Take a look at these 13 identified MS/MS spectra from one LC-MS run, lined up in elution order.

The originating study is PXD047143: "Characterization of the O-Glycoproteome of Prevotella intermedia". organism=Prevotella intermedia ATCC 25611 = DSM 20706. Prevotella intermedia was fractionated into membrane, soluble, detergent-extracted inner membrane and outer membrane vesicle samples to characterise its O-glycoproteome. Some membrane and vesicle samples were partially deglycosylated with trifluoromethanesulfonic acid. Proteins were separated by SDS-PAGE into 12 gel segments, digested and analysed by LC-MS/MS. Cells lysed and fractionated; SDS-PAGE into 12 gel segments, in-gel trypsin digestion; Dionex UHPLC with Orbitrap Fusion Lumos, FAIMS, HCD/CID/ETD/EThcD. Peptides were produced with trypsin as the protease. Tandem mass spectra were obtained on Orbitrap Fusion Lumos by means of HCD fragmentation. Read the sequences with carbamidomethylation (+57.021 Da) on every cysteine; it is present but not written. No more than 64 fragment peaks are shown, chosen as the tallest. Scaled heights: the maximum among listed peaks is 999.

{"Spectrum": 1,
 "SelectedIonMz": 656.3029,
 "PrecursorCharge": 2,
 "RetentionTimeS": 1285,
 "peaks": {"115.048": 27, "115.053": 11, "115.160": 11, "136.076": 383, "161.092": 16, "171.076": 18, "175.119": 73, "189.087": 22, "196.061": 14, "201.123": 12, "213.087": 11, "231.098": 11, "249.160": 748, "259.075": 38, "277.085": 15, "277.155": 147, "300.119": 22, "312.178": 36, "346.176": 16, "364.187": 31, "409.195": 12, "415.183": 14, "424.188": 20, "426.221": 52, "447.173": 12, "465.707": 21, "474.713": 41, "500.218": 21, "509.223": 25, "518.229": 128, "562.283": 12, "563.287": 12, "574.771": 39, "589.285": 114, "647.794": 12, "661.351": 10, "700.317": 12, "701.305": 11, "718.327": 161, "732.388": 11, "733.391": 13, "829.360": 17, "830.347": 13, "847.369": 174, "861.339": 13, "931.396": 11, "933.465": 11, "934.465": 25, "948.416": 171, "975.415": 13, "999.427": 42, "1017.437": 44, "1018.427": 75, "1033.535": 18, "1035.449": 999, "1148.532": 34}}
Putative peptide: YISTEEYNHR (99%)
Protein match: Isoleucine--tRNA ligase (ileS, A0A2D3L9S9)
Fragment ions:
* 1035.449 = y8
* 249.160 = a2
* 136.076 = imm(Y)
* 847.369 = y6
* 948.416 = y7
* 718.327 = y5
* 277.155 = b2
* 518.229 = y8++
* 589.285 = y4
* 1018.427 = y8-NH3
* 175.119 = y1
* 426.221 = y3
* 1017.437 = y8-H2O
* 474.713 = y7++
* 574.771 = y9++
* 312.178 = y2
* 1148.532 = y9
* 364.187 = b3
* 509.223 = y8-H2O++
* 189.087 = internal ST
* 465.707 = y7-H2O++
* 424.188 = y6++
* 171.076 = internal ST-H2O
* 829.360 = y6-H2O
* 346.176 = b3-H2O
* 161.092 = internal ST-CO
* 415.183 = y6-H2O++
* 830.347 = y6-NH3
* 647.794 = p-NH3++
* 201.123 = internal IS
* 447.173 = internal STEE
* 700.317 = y5-H2O
* 409.195 = y3-NH3
* 701.305 = y5-NH3
* 931.396 = y7-NH3
* 213.087 = internal TE-H2O
* 231.098 = internal TE
Probable second peptide in the scan: EM[+15.9949]VSNAVDATQK [z=2] - b2 277.085, y5 562.283, y6 661.351, y7 732.388, y9 933.465

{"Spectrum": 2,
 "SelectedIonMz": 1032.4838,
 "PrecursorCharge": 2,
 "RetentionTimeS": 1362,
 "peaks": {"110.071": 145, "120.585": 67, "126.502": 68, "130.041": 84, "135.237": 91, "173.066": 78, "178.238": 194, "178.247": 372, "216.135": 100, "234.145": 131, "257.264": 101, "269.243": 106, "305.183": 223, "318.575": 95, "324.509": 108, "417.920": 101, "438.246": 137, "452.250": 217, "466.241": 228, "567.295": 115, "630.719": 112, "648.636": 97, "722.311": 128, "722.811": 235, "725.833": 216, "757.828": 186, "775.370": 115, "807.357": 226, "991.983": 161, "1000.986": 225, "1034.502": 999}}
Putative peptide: VTGAHTYGGHGEQM[+15.9949]AVFASK (90%)
Fragment ions:
* 466.241 = b5
* 305.183 = y3
* 452.250 = y4
* 110.071 = imm(H)
* 438.246 = a5
* 234.145 = y2
* 567.295 = b6
* 216.135 = y2-H2O

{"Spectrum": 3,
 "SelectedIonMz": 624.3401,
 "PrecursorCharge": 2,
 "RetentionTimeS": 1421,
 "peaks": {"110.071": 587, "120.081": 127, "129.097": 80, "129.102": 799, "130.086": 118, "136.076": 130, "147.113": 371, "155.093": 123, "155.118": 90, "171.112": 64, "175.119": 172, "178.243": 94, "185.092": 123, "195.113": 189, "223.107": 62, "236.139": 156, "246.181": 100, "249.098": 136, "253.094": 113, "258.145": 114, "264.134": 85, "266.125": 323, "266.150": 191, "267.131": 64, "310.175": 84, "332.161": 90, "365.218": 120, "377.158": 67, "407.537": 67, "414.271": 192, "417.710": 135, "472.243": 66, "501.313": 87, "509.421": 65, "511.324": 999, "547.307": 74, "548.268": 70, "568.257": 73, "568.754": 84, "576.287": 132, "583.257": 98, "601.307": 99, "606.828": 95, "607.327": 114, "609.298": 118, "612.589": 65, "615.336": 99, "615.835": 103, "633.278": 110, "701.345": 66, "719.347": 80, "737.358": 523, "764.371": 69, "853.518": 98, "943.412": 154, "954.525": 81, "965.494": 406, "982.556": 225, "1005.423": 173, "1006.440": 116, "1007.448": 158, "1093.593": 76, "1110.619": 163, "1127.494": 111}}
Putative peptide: HQETLQPPAVK (99%)
Protein match: Methionyl-tRNA formyltransferase (fmt, A0A2M8M6T4)
Fragment ions:
* 511.324 = y5
* 129.102 = y1-H2O
* 110.071 = imm(H)
* 737.358 = b6
* 147.113 = y1
* 266.125 = b2
* 982.556 = y9
* 414.271 = y4
* 266.150 = internal PPA
* 195.113 = internal PP
* 1110.619 = y10
* 249.098 = b2-NH3
* 417.710 = b7++
* 365.218 = internal PPAV
* 130.086 = y1-NH3
* 609.298 = b5
* 615.835 = p-H2O++ isotope
* 246.181 = y2
* 615.336 = p-H2O++
* 853.518 = y8
* 719.347 = b6-H2O
* 1093.593 = y10-NH3
* 377.158 = b3-H2O
* 472.243 = internal QETL
* 171.112 = internal AV

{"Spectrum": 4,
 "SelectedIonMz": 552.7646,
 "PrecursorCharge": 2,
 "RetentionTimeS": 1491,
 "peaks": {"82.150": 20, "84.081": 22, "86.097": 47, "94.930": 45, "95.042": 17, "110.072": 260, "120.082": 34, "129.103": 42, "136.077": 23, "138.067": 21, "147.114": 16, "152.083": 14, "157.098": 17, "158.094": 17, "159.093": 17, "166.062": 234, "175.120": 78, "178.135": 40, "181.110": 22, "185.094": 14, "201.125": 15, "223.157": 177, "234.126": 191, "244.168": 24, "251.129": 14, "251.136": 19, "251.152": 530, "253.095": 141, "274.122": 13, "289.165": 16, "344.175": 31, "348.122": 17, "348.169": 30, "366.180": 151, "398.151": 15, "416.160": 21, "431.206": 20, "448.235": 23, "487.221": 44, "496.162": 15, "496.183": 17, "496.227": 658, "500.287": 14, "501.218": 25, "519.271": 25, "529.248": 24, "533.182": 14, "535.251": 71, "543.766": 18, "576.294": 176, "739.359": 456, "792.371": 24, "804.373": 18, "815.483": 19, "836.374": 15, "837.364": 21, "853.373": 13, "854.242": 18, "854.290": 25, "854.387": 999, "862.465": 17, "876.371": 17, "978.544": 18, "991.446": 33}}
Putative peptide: LHDYGASWR (99%)
Fragment ions:
* 854.387 = y7
* 496.227 = y8++
* 251.152 = b2
* 739.359 = y6
* 110.072 = imm(H)
* 223.157 = a2
* 576.294 = y5
* 366.180 = b3
* 253.095 = internal HD
* 175.120 = y1
* 86.097 = imm(L/I)
* 487.221 = y8-H2O++
* 991.446 = y8
* 344.175 = y2-NH3
* 348.169 = b3-H2O
* 519.271 = y4
* 529.248 = b4
* 136.077 = imm(Y)
* 448.235 = y3
* 837.364 = y7-NH3
* 416.160 = internal HDY
* 431.206 = y3-NH3
* 251.136 = y4-H2O++
* 543.766 = p-H2O++
* 158.094 = y1-NH3
* 159.093 = imm(W)
* 836.374 = y7-H2O
* 274.122 = internal SW

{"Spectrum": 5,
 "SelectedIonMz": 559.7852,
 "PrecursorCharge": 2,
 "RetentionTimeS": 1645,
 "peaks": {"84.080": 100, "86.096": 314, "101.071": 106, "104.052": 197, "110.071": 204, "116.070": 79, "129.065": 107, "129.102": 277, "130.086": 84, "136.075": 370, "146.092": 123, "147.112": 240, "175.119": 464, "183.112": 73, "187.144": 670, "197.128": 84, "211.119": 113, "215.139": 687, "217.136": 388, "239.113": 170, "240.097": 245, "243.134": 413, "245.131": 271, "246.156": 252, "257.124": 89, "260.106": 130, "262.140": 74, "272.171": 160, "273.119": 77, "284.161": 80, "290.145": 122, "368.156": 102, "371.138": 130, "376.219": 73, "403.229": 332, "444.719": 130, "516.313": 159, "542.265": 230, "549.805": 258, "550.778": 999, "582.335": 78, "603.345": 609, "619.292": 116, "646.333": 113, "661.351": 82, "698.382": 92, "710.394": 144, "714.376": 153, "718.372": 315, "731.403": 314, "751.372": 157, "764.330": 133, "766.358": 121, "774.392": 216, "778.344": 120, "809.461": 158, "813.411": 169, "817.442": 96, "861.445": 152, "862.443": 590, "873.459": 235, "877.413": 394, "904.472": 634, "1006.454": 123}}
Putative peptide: QQMQSIIDR (99%)
Fragment ions:
* 550.778 = p-H2O++
* 603.345 = y5
* 862.443 = y7
* 175.119 = y1
* 403.229 = y3
* 731.403 = y6
* 86.096 = imm(L/I)
* 240.097 = b2-NH3
* 104.052 = imm(M)
* 239.113 = b2-H2O
* 516.313 = y4
* 714.376 = y6-NH3
* 371.138 = b3-NH3
* 290.145 = y2
* 101.071 = a1
* 257.124 = b2
* 273.119 = y2-NH3

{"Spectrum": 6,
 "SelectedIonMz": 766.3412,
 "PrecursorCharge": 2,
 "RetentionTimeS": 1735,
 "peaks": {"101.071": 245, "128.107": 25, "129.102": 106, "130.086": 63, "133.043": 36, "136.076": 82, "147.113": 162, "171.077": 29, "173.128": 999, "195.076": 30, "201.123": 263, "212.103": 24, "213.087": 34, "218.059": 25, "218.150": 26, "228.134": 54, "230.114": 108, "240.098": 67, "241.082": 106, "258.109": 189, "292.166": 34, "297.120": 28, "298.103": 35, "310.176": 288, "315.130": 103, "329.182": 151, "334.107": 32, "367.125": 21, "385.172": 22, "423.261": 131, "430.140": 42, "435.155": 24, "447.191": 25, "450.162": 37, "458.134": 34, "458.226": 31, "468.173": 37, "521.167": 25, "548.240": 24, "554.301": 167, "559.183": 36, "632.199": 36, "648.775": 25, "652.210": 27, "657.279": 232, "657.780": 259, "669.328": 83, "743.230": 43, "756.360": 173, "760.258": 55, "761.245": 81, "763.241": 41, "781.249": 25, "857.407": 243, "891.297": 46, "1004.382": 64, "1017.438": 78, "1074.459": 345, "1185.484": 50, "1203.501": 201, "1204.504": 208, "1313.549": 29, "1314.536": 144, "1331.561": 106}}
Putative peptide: TVQEGCTSDMLYK (99%)
Fragment ions:
* 173.128 = a2
* 1074.459 = y9
* 310.176 = y2
* 201.123 = b2
* 101.071 = imm(Q)
* 857.407 = y7
* 1204.504 = b11-H2O
* 1203.501 = y10
* 258.109 = internal QE
* 756.360 = y6
* 554.301 = y4
* 147.113 = y1
* 329.182 = b3
* 1314.536 = y11-NH3
* 423.261 = y3
* 230.114 = internal QE-CO
* 1331.561 = y11
* 129.102 = y1-H2O
* 315.130 = internal QEG
* 669.328 = y5
* 136.076 = imm(Y)
* 1017.438 = y8
* 240.098 = internal QE-H2O
* 130.086 = y1-NH3
* 228.134 = internal VQ
* 1185.484 = y10-H2O
* 133.043 = imm(C(cam))
* 292.166 = y2-H2O
* 334.107 = internal SDM
* 458.226 = b4
* 1313.549 = y11-H2O
* 297.120 = internal QEG-H2O
* 447.191 = internal SDML
* 218.059 = internal GC
* 435.155 = internal TSDM

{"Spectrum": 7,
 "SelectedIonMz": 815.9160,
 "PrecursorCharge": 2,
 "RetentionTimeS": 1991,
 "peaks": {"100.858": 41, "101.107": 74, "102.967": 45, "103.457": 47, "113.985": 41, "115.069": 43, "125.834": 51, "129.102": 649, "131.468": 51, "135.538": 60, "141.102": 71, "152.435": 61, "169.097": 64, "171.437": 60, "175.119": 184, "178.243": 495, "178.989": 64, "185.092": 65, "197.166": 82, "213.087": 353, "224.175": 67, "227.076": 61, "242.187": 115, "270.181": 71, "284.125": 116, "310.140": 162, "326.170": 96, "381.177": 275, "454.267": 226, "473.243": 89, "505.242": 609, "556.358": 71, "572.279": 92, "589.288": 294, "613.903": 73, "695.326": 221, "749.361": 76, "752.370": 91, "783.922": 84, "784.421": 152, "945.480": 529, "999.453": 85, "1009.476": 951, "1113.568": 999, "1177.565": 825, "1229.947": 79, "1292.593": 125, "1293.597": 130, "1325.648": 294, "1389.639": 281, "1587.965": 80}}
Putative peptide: KLPDPAPYIAM[+15.9949]GADR (90%)
Fragment ions:
* 1113.568 = y11-CH4SO
* 1009.476 = y9
* 1177.565 = y11
* 505.242 = y9++
* 945.480 = y9-CH4SO
* 213.087 = internal PD
* 589.288 = y11++
* 1325.648 = y13-CH4SO
* 1389.639 = y13
* 381.177 = internal PDPA
* 454.267 = b4
* 695.326 = y13++
* 175.119 = y1
* 310.140 = internal PDP
* 784.421 = p-CH4SO++ isotope
* 1293.597 = y12 isotope
* 1292.593 = y12
* 284.125 = internal DPA
* 242.187 = b2
* 326.170 = internal LPD
* 572.279 = y6-CH4SO
* 473.243 = y9-CH4SO++
* 783.922 = p-CH4SO++
* 749.361 = y7
* 101.107 = a1
* 141.102 = internal PA-CO
* 224.175 = b2-H2O
* 185.092 = internal PD-CO
* 169.097 = internal PA

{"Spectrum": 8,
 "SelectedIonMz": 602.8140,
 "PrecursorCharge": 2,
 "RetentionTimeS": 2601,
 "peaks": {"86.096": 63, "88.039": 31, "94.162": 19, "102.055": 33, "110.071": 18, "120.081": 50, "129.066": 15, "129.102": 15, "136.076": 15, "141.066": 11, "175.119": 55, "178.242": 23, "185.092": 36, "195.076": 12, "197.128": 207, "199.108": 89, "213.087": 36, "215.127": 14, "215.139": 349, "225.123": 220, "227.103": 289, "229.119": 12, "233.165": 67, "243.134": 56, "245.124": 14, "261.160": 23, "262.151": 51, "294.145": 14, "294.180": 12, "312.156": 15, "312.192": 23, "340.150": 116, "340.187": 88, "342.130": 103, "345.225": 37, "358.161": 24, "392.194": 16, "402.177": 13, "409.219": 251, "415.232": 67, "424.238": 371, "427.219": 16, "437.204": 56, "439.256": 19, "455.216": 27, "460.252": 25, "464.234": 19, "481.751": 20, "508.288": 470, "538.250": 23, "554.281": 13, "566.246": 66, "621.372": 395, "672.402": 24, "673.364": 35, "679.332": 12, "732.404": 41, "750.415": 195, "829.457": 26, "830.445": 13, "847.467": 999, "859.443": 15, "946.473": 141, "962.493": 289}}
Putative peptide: ELDPEIVFSR (99%)
Fragment ions:
* 847.467 = y7
* 508.288 = y4
* 621.372 = y5
* 424.238 = y7++
* 215.139 = a2
* 962.493 = y8
* 227.103 = internal PE
* 409.219 = y3
* 225.123 = b2-H2O
* 750.415 = y6
* 340.150 = b3-H2O
* 342.130 = internal DPE
* 199.108 = internal PE-CO
* 340.187 = internal PEI
* 415.232 = y7-H2O++
* 566.246 = b5-H2O
* 86.096 = imm(L/I)
* 243.134 = b2
* 437.204 = b4-H2O
* 175.119 = y1
* 262.151 = y2
* 120.081 = imm(F)
* 732.404 = y6-H2O
* 185.092 = internal DP-CO
* 213.087 = internal DP
* 102.055 = a1
* 88.039 = imm(D)
* 455.216 = b4
* 829.457 = y7-H2O
* 358.161 = b3
* 481.751 = y8++
* 439.256 = internal PEIV
* 392.194 = y3-NH3
* 427.219 = a4
* 245.124 = y2-NH3
* 830.445 = y7-NH3
* 679.332 = b6-H2O
* 229.119 = internal LD

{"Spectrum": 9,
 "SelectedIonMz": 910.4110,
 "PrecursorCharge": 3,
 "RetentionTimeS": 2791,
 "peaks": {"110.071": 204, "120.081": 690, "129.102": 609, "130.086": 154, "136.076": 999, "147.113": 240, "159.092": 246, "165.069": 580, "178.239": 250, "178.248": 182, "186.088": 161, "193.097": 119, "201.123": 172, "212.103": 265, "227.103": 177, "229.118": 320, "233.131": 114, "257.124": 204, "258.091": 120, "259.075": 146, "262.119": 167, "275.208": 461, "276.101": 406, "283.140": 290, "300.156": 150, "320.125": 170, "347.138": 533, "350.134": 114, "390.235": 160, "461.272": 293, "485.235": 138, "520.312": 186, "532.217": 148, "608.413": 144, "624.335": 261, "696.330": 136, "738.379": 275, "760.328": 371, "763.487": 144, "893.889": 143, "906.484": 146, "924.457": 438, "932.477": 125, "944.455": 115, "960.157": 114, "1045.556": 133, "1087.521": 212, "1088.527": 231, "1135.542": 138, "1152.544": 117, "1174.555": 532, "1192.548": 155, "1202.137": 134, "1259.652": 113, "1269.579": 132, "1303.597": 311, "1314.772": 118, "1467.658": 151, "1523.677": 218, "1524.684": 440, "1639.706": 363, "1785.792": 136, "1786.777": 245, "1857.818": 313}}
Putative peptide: M[+15.9949]QAGQLDIAFDGYESYWNYADKK (99%)
Protein match: Exodeoxyribonuclease III (xth, A0A0H5B0A6)
Fragment ions:
* 136.076 = imm(Y)
* 120.081 = imm(F)
* 129.102 = y1-H2O
* 347.138 = b3
* 1174.555 = y9
* 275.208 = y2
* 924.457 = y7
* 276.101 = b2
* 760.328 = b7
* 229.118 = internal LD
* 1303.597 = y10
* 461.272 = y4
* 283.140 = b3-CH4SO
* 738.379 = y6
* 212.103 = b2-CH4SO
* 624.335 = y5
* 159.092 = imm(W)
* 147.113 = y1
* 1088.527 = y8 isotope
* 1523.677 = y12
* 1087.521 = y8
* 257.124 = internal QAG
* 201.123 = internal LD-CO
* 320.125 = internal FDG
* 186.088 = internal GQ
* 390.235 = y3
* 130.086 = y1-NH3
* 300.156 = internal DIA
* 532.217 = b5
* 259.075 = b2-NH3
* 696.330 = b7-CH4SO
* 1785.792 = y14
* 258.091 = b2-H2O
* 944.455 = b9
* 350.134 = internal GYE

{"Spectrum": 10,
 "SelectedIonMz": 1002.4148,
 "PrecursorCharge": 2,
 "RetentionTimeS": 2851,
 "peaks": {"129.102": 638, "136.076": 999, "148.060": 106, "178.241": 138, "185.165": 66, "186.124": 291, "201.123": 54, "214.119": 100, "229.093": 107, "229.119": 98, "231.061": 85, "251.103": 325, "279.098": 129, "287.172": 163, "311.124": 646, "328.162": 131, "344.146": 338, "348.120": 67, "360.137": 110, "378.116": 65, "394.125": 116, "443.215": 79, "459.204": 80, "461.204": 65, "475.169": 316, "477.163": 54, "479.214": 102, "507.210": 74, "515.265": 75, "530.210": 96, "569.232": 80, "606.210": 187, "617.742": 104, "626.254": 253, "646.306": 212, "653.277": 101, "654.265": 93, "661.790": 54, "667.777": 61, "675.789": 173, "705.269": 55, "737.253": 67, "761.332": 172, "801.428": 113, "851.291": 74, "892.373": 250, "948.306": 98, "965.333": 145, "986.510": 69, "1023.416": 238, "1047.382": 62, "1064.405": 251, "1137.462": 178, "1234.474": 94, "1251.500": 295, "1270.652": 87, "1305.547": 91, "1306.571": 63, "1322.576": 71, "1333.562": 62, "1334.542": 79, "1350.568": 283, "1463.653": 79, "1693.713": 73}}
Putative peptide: TGKPMMDMMNNVIDDYE (99%)
Fragment ions:
* 136.076 = imm(Y)
* 311.124 = y2
* 344.146 = internal IDD
* 251.103 = internal DY-CO
* 475.169 = internal PMMD
* 1251.500 = b11
* 186.124 = internal GK
* 1350.568 = b12
* 626.254 = b11++
* 892.373 = b8
* 1023.416 = b9
* 646.306 = b6
* 606.210 = internal PMMDM
* 1137.462 = b10
* 675.789 = b12++
* 761.332 = b7
* 287.172 = b3
* 328.162 = internal NNV
* 279.098 = internal DY
* 394.125 = internal DDY
* 229.093 = internal NN
* 148.060 = y1
* 617.742 = b11-NH3++
* 214.119 = internal NV
* 229.119 = internal ID
* 1234.474 = b11-NH3
* 654.265 = y5
* 231.061 = internal DD
* 459.204 = internal MNNV
* 569.232 = b10++
* 443.215 = internal VIDD
* 1463.653 = b13
* 515.265 = b5
* 507.210 = internal IDDY
* 1693.713 = b15
* 1322.576 = a12
* 737.253 = internal PMMDMM
* 378.116 = internal MMD
* 201.123 = internal ID-CO

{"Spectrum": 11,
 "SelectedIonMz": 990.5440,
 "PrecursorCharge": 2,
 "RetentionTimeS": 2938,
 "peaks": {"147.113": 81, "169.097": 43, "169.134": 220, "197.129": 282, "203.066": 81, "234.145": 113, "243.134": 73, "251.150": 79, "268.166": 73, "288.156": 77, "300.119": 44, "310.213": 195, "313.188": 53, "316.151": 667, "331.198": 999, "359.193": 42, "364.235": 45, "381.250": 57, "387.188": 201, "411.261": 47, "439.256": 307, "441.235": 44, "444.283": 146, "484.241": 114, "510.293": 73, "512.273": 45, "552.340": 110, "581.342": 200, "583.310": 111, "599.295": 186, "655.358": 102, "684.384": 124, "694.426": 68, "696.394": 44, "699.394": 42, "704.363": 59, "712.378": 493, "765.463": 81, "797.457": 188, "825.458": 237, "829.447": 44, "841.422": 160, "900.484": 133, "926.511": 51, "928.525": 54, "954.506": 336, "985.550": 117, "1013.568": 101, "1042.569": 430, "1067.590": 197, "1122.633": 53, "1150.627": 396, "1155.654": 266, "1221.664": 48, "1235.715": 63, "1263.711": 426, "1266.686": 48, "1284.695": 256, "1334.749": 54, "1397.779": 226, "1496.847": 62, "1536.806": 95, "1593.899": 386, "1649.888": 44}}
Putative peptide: SDIAPVLELGGYAIHIPSK (99%)
Fragment ions:
* 331.198 = y3
* 316.151 = b3
* 1042.569 = y10
* 1593.899 = y15
* 439.256 = internal PVLE
* 197.129 = internal PV
* 1155.654 = y11
* 1284.695 = y12
* 1397.779 = y13
* 169.134 = internal PV-CO
* 387.188 = b4
* 581.342 = y5
* 310.213 = internal PVL
* 797.457 = y15++
* 444.283 = y4
* 985.550 = y9
* 484.241 = b5
* 234.145 = y2
* 583.310 = b6
* 552.340 = internal PVLEL
* 1536.806 = b15
* 147.113 = y1
* 765.463 = y7
* 203.066 = b2
* 251.150 = internal IH
* 288.156 = a3
* 243.134 = internal LE
* 268.166 = internal APV
* 694.426 = y6
* 1496.847 = y14
* 381.250 = internal IAPV
* 928.525 = y8
* 313.188 = y3-H2O
* 1266.686 = y12-H2O
* 364.235 = internal IHI
* 1649.888 = b16
* 696.394 = b7
* 169.097 = internal AP
* 359.193 = a4
* 699.394 = y13++

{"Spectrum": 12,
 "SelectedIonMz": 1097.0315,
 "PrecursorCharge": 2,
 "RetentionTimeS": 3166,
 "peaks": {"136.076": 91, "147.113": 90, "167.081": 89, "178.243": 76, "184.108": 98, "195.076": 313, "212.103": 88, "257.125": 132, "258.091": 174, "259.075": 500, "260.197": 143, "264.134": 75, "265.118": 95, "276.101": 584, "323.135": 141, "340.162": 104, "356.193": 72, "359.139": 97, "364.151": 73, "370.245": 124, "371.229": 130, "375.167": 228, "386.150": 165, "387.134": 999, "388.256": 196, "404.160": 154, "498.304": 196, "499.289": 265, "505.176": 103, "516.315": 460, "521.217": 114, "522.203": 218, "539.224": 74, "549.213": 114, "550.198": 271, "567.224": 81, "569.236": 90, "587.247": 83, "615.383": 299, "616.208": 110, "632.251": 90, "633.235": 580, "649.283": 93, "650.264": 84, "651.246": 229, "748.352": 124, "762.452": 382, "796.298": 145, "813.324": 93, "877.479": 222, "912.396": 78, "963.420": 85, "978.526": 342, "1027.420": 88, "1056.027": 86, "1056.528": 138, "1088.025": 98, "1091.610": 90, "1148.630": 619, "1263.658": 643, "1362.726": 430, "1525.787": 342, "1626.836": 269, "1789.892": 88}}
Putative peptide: QM[+15.9949]QYTYVDGLTDFVQQLK (99%)
Fragment ions:
* 387.134 = b3-NH3
* 1263.658 = y11
* 1148.630 = y10
* 276.101 = b2
* 259.075 = b2-NH3
* 516.315 = y4
* 1362.726 = y12
* 762.452 = y6
* 978.526 = y8
* 1525.787 = y13
* 615.383 = y5
* 550.198 = b4-NH3
* 1626.836 = y14
* 499.289 = y4-NH3
* 651.246 = b5-NH3
* 877.479 = y7
* 388.256 = y3
* 498.304 = y4-H2O
* 258.091 = b2-H2O
* 386.150 = b3-H2O
* 404.160 = b3
* 260.197 = y2
* 257.125 = internal QQ
* 371.229 = y3-NH3
* 370.245 = y3-H2O
* 549.213 = b4-H2O
* 340.162 = b3-CH4SO
* 1088.025 = p-H2O++
* 265.118 = internal YT
* 813.324 = b6-H2O
* 136.076 = imm(Y)
* 147.113 = y1
* 1091.610 = y9
* 212.103 = b2-CH4SO
* 1027.420 = b8-H2O
* 1789.892 = y15
* 650.264 = b5-H2O
* 567.224 = b4
* 912.396 = b7-H2O
* 364.151 = internal TDF
* 356.193 = internal VQQ

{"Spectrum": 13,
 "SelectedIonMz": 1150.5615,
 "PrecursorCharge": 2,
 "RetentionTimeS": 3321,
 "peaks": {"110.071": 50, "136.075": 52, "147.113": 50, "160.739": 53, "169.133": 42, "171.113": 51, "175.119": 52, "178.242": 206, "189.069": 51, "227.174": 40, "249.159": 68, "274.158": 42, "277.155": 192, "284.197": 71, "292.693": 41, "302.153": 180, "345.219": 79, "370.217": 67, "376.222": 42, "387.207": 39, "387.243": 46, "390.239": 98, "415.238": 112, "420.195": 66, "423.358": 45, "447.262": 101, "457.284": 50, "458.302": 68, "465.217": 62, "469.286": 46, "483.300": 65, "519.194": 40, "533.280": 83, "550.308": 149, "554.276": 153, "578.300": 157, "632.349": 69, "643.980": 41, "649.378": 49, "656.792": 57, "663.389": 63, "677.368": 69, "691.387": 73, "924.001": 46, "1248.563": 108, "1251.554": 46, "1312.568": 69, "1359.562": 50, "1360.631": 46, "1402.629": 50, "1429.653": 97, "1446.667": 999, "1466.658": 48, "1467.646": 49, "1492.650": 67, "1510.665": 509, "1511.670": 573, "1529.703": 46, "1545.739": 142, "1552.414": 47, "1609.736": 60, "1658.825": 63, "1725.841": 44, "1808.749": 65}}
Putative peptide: MGILYLVPTPVGNM[+15.9949]EDMTFR (90%)
Protein match: Ribosomal RNA small subunit methyltransferase I (rsmI, A0AAD1BHR2)
Fragment ions:
* 1446.667 = y13-CH4SO
* 1511.670 = y13 isotope
* 1510.665 = y13
* 302.153 = b3
* 578.300 = b5
* 554.276 = y4
* 550.308 = a5
* 1545.739 = y14-CH4SO
* 415.238 = b4
* 1248.563 = y11-CH4SO
* 447.262 = internal GILY
* 390.239 = internal ILY
* 691.387 = b6
* 284.197 = internal GIL
* 1312.568 = y11
* 1492.650 = y13-H2O
* 663.389 = a6
* 1658.825 = y15-CH4SO
* 1609.736 = y14
* 656.792 = y11++
* 175.119 = y1
* 136.075 = imm(Y)
* 189.069 = b2
* 387.243 = a4
* 274.158 = a3
* 376.222 = internal YLV